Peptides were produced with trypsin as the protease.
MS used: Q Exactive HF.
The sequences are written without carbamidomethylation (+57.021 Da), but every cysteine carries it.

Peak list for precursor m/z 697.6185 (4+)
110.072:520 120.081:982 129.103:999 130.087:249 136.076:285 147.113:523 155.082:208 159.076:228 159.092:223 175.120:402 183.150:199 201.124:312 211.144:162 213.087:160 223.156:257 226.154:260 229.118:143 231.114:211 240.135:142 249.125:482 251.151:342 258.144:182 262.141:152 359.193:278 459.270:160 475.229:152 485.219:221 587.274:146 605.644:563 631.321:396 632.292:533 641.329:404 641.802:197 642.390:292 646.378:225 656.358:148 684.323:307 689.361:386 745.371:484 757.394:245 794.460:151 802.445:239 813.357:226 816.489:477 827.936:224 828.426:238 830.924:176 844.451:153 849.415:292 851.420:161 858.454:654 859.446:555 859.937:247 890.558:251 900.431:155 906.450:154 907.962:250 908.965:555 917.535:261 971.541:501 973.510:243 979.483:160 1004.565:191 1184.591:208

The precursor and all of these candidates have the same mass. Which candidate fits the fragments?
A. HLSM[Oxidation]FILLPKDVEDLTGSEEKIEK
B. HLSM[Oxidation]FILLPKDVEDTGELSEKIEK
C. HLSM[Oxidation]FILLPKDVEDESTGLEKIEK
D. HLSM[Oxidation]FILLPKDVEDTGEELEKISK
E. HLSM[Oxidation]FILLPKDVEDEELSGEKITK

Option: C; peptide: HLSM[Oxidation]FILLPKDVEDESTGLEKIEK.

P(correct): 99%
Peak labels: imm(H) = 110.072 | imm(F) = 120.081 | y1-H2O = 129.103 | y1-NH3 = 130.087 | y1 = 147.113 | internal TG = 159.076 | internal LP-CO = 183.150 | internal LS = 201.124 | internal LP = 211.144 | a2 = 223.156 | internal PK = 226.154 | internal VE = 229.118 | b2 = 251.151 | y2-H2O = 258.144 | internal STGL = 359.193 | y8^2+ = 459.270 | b4 = 485.219 | b5 = 632.292 | y5 = 646.378 | b11^2+ = 656.358 | internal PKDVED = 684.323 | b6 = 745.371 | b7-CH4SO = 794.460 | y7 = 816.489 | b14^2+ = 827.936 | b7 = 858.454 | y16^2+ = 908.965 | y8 = 917.535 | b8 = 971.541 | y9 = 1004.565